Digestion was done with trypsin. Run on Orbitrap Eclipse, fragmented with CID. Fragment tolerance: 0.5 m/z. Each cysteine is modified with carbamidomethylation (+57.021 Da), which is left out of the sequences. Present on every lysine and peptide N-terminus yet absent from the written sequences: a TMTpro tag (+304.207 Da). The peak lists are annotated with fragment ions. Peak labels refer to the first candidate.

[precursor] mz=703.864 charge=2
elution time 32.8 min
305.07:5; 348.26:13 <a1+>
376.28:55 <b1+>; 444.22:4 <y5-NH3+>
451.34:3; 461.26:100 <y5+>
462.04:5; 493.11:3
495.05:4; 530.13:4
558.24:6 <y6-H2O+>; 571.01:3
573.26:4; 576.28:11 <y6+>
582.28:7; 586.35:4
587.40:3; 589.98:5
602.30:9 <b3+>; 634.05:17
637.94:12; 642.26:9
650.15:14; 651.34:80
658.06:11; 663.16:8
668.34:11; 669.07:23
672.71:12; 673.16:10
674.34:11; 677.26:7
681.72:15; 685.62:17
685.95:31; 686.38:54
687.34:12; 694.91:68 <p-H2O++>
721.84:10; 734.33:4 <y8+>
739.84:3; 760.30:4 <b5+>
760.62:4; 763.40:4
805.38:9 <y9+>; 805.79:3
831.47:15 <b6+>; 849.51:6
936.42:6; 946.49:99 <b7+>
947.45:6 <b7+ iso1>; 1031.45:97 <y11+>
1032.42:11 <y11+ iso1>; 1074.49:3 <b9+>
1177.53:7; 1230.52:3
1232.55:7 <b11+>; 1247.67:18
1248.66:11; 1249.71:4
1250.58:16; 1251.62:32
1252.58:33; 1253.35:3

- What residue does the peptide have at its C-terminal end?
  R (arginine).

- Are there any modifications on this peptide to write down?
  None.

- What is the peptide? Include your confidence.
  APEASADGASAR - 99%

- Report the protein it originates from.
  Putative drug exporters of the RND superfamily (KY5_3366c, A0A291QAA9), residues 63 to 74.

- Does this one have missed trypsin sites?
  Zero missed sites.

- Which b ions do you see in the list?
  b1, b3, b5, b6, b7, b9 and b11.

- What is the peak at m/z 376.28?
  The m/z 376.28 peak is b1+, meaning the first residue (A), charge 1+.